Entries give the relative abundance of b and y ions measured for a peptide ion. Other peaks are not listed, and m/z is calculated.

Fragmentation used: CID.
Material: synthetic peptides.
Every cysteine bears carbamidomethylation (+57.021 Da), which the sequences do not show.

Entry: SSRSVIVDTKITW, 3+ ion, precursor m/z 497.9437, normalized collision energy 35
* 205.10|136 y1
* 259.14|34 b5^2+
* 306.14|169 y2
* 315.68|322 b6^2+
* 324.69|85 y5^2+
* 331.17|34 b3
* 365.22|593 b7^2+
* 382.20|153 y6^2+
* 418.20|68 b4
* 419.23|51 y3
* 422.73|475 b8^2+
* 431.74|458 y7^2+
* 473.25|169 b9^2+
* 488.28|373 y8^2+
* 517.27|254 b5
* 537.30|34 b10^2+
* 537.81|34 y9^2+
* 547.32|153 y4
* 581.33|34 y10^2+
* 593.84|237 b11^2+
* 630.36|932 b6
* 644.37|1000 b12^2+
* 648.37|356 y5
* 659.38|34 y11^2+
* 729.43|153 b7
* 763.40|813 y6
* 844.45|203 b8
* 862.47|288 y7

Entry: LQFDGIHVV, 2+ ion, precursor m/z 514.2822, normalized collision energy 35
* 217.15|20 y2
* 242.15|410 b2
* 354.21|110 y3
* 389.22|60 b3
* 406.21|30 b7^2+
* 455.74|210 b8^2+
* 457.74|70 y8^2+
* 467.30|10 y4
* 504.25|80 b4
* 524.32|60 y5
* 639.35|120 y6
* 674.35|60 b6
* 786.41|1000 y7
* 811.41|40 b7
* 914.47|10 y8

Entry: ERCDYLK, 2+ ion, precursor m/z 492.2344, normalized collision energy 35
* 147.11|95 y1
* 260.20|95 y2
* 419.18|95 b6^2+
* 423.26|714 y3
* 427.71|1000 y6^2+
* 446.18|48 b3
* 561.21|762 b4
* 698.32|48 y5
* 724.27|381 b5
* 837.36|905 b6
* 854.42|48 y6

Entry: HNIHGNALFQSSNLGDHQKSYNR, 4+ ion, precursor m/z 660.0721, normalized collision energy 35
* 248.79|20 b7^3+
* 251.63|20 b4^2+
* 252.11|40 b2
* 280.14|20 b5^2+
* 311.49|20 y7^3+
* 337.16|180 b6^2+
* 349.84|20 y8^3+
* 365.19|30 b3
* 372.68|520 b7^2+
* 406.54|40 y10^3+
* 407.20|30 b11^3+
* 429.22|400 b8^2+
* 444.55|10 y11^3+
* 452.23|10 y3
* 466.74|140 y7^2+
* 474.23|20 b13^3+
* 502.25|280 b4
* 511.92|30 b14^3+
* 524.25|30 y8^2+
* 530.93|20 b15^3+
* 539.26|180 y4
* 545.26|50 y14^3+
* 552.76|160 y9^2+
* 559.27|50 b5
* 566.79|350 b10^2+
* 569.27|20 b16^3+
* 594.28|250 y15^3+
* 609.30|70 y10^2+
* 610.30|130 b11^2+
* 614.96|40 b17^3+
* 631.98|90 y16^3+
* 653.82|60 b12^2+
* 666.33|20 y11^2+
* 667.35|40 y5
* 673.32|30 b6
* 693.67|20 y18^3+
* 700.34|30 b19^3+
* 709.84|270 y12^2+
* 710.84|90 b13^2+
* 712.68|40 y19^3+
* 729.35|10 b20^3+
* 744.35|200 b7
* 753.36|790 y13^2+
* 758.37|80 y20^3+
* 767.38|80 b14^2+
* 783.71|30 b21^3+
* 795.41|30 y6
* 795.89|110 b15^2+
* 817.39|530 y14^2+
* 821.72|30 b22^3+
* 834.07|30 y22^3+
* 853.41|70 b16^2+
* 857.44|170 b8
* 890.92|1000 y15^2+
* 932.47|50 y7
* 947.46|130 y16^2+
* 982.98|50 y17^2+
* 1004.51|70 b9
* 1050.01|10 b19^2+
* 1068.51|30 y19^2+
* 1104.52|10 y9
* 1132.56|10 b10